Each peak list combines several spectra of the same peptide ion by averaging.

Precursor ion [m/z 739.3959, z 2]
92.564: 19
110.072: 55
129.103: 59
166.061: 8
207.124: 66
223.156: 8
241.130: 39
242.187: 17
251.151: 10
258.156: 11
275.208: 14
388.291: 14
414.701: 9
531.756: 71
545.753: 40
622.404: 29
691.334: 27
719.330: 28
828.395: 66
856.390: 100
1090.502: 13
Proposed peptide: TRPCNFHPHLKK (90%)
Modifications: none; Chemical formula: C66H104N22O15S; Matched intensity: 75%; Bond coverage: 5 of 11; Protein's organism: Escherichia coli; Order not shown by the fragments: T1-R2, P3-F6, P8-H9
Peak assignments:
92.564: 19 = unknown
110.072: 55 = immonium H
129.103: 59 = y_1-H2O
166.061: 8 = unknown
207.124: 66 = unknown
223.156: 8 = internal HL-CO
241.130: 39 = b_2-NH3
242.187: 17 = internal LK
251.151: 10 = internal HL
258.156: 11 = b_2
275.208: 14 = y_2
388.291: 14 = y_3
414.701: 9 = unknown
531.756: 71 = unknown
545.753: 40 = b_9++
622.404: 29 = y_5
691.334: 27 = a_6
719.330: 28 = b_6
828.395: 66 = a_7
856.390: 100 = b_7
1090.502: 13 = b_9

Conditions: The sample was taken from Escherichia coli. The technique used to fragment the peptides was HCD.